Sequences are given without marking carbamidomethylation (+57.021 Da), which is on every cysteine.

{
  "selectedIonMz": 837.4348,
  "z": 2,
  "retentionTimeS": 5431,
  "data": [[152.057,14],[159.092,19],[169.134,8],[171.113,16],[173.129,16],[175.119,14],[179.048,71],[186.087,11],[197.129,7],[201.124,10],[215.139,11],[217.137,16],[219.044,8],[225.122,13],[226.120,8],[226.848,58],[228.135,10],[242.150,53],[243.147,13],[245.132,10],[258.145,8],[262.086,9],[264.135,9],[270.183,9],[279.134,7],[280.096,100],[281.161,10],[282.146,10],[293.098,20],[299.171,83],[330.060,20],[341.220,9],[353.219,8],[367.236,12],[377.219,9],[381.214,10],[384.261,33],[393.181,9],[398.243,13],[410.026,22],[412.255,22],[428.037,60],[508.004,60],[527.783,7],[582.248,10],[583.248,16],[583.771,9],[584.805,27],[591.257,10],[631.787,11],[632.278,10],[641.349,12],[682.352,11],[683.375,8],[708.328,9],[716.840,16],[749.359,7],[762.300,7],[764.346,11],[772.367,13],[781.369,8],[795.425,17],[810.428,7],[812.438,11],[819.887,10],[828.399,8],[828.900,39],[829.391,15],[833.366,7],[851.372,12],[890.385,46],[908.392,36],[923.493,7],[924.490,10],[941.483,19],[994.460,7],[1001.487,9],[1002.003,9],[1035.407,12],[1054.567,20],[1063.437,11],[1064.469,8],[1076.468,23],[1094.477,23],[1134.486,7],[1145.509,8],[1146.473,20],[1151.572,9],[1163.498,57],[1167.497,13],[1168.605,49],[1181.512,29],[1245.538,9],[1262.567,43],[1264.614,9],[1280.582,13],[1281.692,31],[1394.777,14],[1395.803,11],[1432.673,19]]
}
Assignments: 179.048 y1 | 280.096 y2 | 393.181 y3 | 245.132 b2 | 812.438 b7 | 941.483 b8 | 1054.567 b9 | 527.783 b9++ | 1168.605 b10 | 584.805 b10++ | 1281.692 b11 | 641.349 b11++ | 1394.777 b12 | 262.086 y2-H2O | 1151.572 b10-NH3 | 217.137 a2 | 341.220 int(LNI)
Interpretation: MLNKPVEELNIITC (almost certain)
PTMs: only the fixed ones
Cleavages seen: 8 of 13
Protein match: Acetate kinase (ackA, P0A6A5)
Protein positions: 196-209
Taxon: Escherichia coli
Measured neutral mass: 1672.855 Da

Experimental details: The sample under study is from Escherichia coli. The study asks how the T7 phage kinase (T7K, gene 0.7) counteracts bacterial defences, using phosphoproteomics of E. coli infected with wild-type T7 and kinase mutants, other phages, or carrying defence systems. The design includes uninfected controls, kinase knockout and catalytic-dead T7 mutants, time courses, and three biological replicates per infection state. The sample: material: cells. The enzyme used for digestion was trypsin. Fragmentation = HCD.